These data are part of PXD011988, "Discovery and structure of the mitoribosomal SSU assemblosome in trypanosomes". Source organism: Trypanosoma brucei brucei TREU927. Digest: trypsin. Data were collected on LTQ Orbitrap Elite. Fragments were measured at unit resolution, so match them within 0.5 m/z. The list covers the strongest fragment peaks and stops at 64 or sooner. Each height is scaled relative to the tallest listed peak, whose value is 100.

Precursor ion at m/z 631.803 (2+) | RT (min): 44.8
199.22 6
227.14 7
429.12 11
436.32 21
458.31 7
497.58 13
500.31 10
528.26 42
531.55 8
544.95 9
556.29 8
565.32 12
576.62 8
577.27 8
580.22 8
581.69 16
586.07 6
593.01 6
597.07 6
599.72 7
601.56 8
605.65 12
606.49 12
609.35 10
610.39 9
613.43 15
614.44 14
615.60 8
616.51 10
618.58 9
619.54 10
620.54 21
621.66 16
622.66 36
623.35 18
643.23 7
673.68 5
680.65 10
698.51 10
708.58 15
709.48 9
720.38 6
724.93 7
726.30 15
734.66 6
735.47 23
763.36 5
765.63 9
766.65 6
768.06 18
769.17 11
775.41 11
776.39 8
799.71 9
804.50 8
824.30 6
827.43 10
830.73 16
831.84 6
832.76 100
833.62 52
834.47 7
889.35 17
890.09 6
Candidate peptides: {"(-17.03)-QTTDVVAEFNR": "95%"}
Elemental formula: C54H83N15O20 | Bond coverage: 4 of 10 | Order not fixed by the main ion series: Q1-D4, V6-A7, F9-R11
Peaks accounted for:
m/z 429.12: b4
m/z 436.32: y3
m/z 500.31: a5
m/z 528.26: b5
m/z 565.32: y4
m/z 609.35: b6-H2O
m/z 622.66: p-H2O++
m/z 698.51: b7
m/z 735.47: y6
m/z 827.43: b8